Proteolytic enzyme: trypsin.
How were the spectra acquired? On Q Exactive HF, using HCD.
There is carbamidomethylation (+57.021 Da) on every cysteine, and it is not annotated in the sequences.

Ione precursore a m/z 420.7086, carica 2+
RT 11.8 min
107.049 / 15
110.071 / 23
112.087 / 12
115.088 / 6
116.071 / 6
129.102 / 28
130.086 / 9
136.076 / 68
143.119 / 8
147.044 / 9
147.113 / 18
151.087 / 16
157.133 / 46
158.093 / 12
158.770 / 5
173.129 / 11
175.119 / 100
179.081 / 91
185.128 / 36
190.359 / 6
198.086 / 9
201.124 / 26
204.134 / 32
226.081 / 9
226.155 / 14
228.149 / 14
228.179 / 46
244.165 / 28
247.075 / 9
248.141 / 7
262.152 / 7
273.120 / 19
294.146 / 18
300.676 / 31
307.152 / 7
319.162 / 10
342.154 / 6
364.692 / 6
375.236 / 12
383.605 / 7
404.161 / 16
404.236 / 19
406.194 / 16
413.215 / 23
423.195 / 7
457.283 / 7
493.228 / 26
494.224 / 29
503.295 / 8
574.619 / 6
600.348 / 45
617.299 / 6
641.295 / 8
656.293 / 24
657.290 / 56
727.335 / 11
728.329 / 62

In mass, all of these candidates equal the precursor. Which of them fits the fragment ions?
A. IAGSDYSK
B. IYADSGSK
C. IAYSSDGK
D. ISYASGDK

(C)
For the b and y ions, the match counts are 4 for A, 3 for B, 8 for C and 5 for D.

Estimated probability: 99%
What each peak is: 136.076 imm(Y), 157.133 a2, 185.128 b2, 204.134 y2, 129.102 y1-H2O, 493.228 y5, 656.293 y6, 147.113 y1, 406.194 y4, 727.335 y7, 319.162 y3, 130.086 y1-NH3